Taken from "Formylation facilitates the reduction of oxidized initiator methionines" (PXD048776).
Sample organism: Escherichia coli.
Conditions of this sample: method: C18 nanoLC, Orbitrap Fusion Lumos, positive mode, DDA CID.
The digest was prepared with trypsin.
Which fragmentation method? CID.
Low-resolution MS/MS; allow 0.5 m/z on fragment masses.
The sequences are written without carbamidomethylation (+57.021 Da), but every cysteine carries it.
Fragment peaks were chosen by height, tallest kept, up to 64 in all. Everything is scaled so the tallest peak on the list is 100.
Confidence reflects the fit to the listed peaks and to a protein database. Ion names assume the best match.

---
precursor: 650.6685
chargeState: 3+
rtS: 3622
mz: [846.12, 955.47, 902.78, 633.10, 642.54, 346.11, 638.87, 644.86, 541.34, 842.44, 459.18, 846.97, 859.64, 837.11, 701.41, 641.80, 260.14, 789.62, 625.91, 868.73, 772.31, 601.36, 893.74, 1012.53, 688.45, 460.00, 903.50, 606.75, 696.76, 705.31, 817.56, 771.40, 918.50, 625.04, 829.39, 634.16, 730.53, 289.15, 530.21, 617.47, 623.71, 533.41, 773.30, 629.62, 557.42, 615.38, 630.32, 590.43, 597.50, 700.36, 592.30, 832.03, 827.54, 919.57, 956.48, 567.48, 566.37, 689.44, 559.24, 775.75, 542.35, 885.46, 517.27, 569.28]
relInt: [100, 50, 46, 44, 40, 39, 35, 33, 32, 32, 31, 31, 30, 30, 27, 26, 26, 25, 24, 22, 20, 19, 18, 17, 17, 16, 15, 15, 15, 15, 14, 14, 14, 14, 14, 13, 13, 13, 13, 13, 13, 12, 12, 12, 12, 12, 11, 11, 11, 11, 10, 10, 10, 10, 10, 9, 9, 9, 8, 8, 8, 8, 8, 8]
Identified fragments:
y2+ +IK 260.14
y5+ +PAI 541.34
y6+ +M[Oxidation] 688.45
y7+ +E 817.56
y8+ +T 918.50
y9++ +M[Oxidation] 533.41
y17++ 868.73
b6+ 559.24
b7+ +A 630.32
b8+ +A 701.41
b9+ +A 772.31
b10+ +L 885.46
b12++ +M[Oxidation]T 567.48
b14++ +EM[Oxidation] 705.31
b16++ +PA 789.62
b17++ +I 846.12
b18++ +I 902.78
p-H2O+++ 644.86
y5+ 13C 542.35
y6+ 13C 689.44
b9+ 13C 773.30
y8+ 13C 919.57
Interpretation: ITDAASAAALM[Oxidation]TEM[Oxidation]PAIIK
P(correct): 99%
Precursor mass error: -0.7 ppm | Explained intensity: 38% | Cleavages seen: 13 of 18 | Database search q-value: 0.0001 | Source protein: Protein YffB (yffB, P24178) | Species: Escherichia coli | Stretches of unproven order: I1-T2, D3-S6, P15-A16